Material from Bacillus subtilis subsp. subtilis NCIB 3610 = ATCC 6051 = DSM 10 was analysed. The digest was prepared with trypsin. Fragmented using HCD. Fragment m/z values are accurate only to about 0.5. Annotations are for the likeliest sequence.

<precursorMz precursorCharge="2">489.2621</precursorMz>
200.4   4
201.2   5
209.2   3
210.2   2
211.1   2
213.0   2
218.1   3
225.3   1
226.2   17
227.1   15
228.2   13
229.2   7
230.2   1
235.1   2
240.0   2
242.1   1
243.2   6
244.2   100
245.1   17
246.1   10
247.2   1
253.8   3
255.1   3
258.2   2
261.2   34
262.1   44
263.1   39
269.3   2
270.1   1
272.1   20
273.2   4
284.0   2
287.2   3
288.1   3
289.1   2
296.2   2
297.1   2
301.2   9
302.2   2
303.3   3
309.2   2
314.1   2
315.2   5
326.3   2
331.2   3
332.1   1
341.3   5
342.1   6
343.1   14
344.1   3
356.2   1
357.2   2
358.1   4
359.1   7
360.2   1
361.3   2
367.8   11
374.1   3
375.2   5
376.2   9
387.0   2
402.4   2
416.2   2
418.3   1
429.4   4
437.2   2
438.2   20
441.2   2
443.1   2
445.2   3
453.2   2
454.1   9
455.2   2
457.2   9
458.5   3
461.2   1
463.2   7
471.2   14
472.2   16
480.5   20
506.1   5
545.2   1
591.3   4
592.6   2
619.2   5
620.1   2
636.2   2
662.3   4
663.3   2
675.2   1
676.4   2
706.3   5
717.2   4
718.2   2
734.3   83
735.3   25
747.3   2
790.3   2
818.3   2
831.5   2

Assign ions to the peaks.
244.2 = y2 | 255.1 = b2-NH3 | 272.1 = b2 | 342.1 = y3-NH3 | 359.1 = y3 | 360.2 = y3 iso1 | 367.8 = b6^2 | 472.2 = y4 | 480.5 = parent-H2O^2 | 506.1 = b4 | 619.2 = b5 | 620.1 = b5 iso1 | 734.3 = b6 | 735.3 = b6 iso1

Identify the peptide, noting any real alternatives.
RDPHIDPK
Posterior probability: 0.90

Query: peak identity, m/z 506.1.
m/z 506.1 is b4: the first 4 residues (RDPH), charge 1+.

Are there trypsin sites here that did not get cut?
1, located after R1.